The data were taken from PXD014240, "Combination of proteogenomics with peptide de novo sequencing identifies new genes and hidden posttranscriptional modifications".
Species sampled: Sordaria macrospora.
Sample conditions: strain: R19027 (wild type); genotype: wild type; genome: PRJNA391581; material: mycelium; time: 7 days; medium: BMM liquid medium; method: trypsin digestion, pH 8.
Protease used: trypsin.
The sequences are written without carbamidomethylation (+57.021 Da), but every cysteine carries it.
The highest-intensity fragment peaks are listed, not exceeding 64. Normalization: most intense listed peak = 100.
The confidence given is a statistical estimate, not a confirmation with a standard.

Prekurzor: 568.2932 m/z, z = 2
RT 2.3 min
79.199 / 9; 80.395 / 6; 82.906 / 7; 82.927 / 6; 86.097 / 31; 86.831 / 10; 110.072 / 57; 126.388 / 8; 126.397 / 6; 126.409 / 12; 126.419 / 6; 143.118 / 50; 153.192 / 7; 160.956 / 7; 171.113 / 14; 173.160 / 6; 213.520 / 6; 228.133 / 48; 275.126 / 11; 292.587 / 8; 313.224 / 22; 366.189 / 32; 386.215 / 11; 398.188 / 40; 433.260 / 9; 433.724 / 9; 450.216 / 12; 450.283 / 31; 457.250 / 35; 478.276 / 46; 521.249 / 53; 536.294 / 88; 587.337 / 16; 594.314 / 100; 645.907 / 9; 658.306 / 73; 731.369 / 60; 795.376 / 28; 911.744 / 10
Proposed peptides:
#1 GLGIHHAGM(ox)AR - 99%
Modifications: oxidation on M9
Chemical formula: C47H78N18O13S
Mass error: +0.2 ppm
Share of listed intensity explained: 82%
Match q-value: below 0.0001
Protein match: Activating signal cointegrator 1 complex subunit 3 (SMACR_00949, A0A8S8ZWT6)
Residues: 630-640
Organism: Sordaria macrospora
Ion assignments: L/I immonium 86.097, H immonium 110.072, a2 143.118, b2 171.113, b3 228.133, internal-HH 275.126, y7-CH4SO^2 366.189, y4-CH4SO 386.215, y7^2 398.188, y4 450.216, a5 450.283, y5-CH4SO 457.250, b5 478.276, y5 521.249, precursor-CH4SO^2 536.294, y6-CH4SO 594.314, y6 658.306, y7-CH4SO 731.369, y7 795.376